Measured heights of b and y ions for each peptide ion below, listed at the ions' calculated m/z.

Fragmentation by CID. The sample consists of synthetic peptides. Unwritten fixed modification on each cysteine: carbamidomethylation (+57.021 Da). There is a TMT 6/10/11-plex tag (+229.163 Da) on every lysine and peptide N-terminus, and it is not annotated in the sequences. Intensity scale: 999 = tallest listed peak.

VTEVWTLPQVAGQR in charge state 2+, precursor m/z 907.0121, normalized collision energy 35
```
(329.24, 170) [b1]
(360.20, 30) [y3]
(430.29, 130) [b2]
(431.24, 70) [y4]
(530.30, 50) [y5]
(559.33, 689) [b3]
(658.36, 649) [y6]
(755.42, 999) [y7]
(844.48, 330) [b5]
(868.50, 300) [y8]
(945.52, 330) [b6]
(969.55, 490) [y9]
(1058.61, 380) [b7]
(1155.66, 829) [b8]
(1254.70, 400) [y11]
(1283.72, 40) [b9]
(1382.79, 50) [b10]
(1383.74, 180) [y12]
(1453.83, 40) [b11]
(1484.79, 509) [y13]
(1638.91, 60) [b13]
```

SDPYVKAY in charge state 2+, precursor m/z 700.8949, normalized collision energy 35
```
(317.20, 50) [b1]
(432.23, 909) [b2]
(574.84, 140) [b6^2]
(610.38, 320) [y3]
(692.35, 40) [b4]
(709.44, 30) [y4]
(791.41, 40) [b5]
(872.51, 10) [y5]
(969.56, 999) [y6]
(1084.59, 40) [y7]
```

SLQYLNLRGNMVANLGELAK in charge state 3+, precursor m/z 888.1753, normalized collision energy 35
```
(317.20, 67) [b1]
(345.22, 67) [y4^2]
(376.28, 555) [y1]
(430.29, 133) [b2]
(447.31, 111) [y2]
(487.30, 44) [y7^2]
(558.34, 67) [b3]
(560.40, 155) [y3]
(572.35, 44) [y9^2]
(609.36, 67) [b8^2]
(689.44, 67) [y4]
(694.89, 89) [y11^2]
(721.41, 133) [b4]
(723.40, 67) [y12^2]
(746.46, 311) [y5]
(760.42, 111) [b11^2]
(801.45, 67) [y13^2]
(809.95, 200) [b12^2]
(834.49, 155) [b5]
(845.47, 311) [b13^2]
(858.00, 999) [y14^2]
(859.55, 444) [y6]
(902.49, 266) [b14^2]
(915.02, 44) [y15^2]
(948.54, 111) [b6]
(959.03, 178) [b15^2]
(971.56, 133) [y16^2]
(973.59, 200) [y7]
(987.54, 133) [b16^2]
(1044.63, 178) [y8]
(1052.06, 178) [b17^2]
(1053.09, 178) [y17^2]
(1061.62, 44) [b7]
(1108.61, 155) [b18^2]
(1117.12, 89) [y18^2]
(1143.69, 289) [y9]
(1173.66, 200) [y19^2]
(1217.72, 155) [b8]
(1274.73, 22) [y10]
(1388.78, 22) [y11]
(1445.80, 67) [y12]
(1601.90, 44) [y13]
(1618.89, 155) [b12]
```